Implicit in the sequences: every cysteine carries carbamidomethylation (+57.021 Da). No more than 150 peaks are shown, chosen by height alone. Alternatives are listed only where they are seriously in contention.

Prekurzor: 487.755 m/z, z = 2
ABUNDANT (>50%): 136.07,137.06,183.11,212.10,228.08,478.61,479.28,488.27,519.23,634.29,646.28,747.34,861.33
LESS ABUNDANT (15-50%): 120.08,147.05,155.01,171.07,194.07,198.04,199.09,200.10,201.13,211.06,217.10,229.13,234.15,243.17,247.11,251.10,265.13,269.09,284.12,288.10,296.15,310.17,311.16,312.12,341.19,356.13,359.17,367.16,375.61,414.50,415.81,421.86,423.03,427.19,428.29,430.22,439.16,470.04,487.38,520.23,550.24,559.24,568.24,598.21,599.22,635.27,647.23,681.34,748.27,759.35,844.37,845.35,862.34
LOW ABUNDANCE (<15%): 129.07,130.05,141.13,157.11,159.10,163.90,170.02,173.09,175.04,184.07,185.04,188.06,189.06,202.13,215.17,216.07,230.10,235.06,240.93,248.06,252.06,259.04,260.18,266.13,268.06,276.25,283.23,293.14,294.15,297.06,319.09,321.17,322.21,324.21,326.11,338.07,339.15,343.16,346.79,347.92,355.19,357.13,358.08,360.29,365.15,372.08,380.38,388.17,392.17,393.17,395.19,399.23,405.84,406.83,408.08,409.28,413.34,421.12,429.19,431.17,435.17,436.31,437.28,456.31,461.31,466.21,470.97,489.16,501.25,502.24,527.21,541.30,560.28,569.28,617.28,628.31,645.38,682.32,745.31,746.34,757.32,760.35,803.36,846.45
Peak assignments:
m/z 155.01: y1 +K[+8.0142]
m/z 269.09: y2 +N
m/z 356.13: y3 +S
m/z 519.23: y4 +Y
m/z 634.29: y5 +D
m/z 747.34: y6 +L
m/z 861.33: y7 +N
m/z 228.08: b2 +LN
m/z 341.19: b3 +L
m/z 456.31: b4 +D
m/z 137.06: y1-H2O
m/z 338.07: y3-H2O
m/z 339.15: y3-NH3
m/z 501.25: y4-H2O
m/z 211.06: b2-NH3
m/z 324.21: b3-NH3
m/z 439.16: b4-NH3
m/z 200.10: a2
m/z 478.61: precursor-H2O++
m/z 136.07: imm. Y
m/z 357.13: y3 13C
m/z 520.23: y4 13C
m/z 635.27: y5 13C
m/z 748.27: y6 13C
m/z 862.34: y7 13C
Peptide matches:
#1 LNLDYSNK[+8.0142] - 0.99
Molecular formula: C36[13C]6H67N9[15N]2O15 | Calculated monoisotopic mass: 973.4960 Da | Protein's organism: Saccharomyces cerevisiae | Observed mass: 973.495 Da

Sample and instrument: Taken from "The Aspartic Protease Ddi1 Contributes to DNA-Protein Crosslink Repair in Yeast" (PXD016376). Origin (species): Saccharomyces cerevisiae. The study asks whether the conserved aspartic protease Ddi1 helps repair DNA-protein crosslinks in budding yeast. Chromatin from yeast lacking WSS1 and DDI1, complemented with either wild-type DDI1 or the protease-dead ddi1-D220A and treated with hydroxyurea, was compared by SILAC proteomics. The sample was digested using trypsin. MS instrument: Orbitrap Fusion | fragmentation: HCD. Fragments were measured at unit resolution, so match them within 0.5 m/z.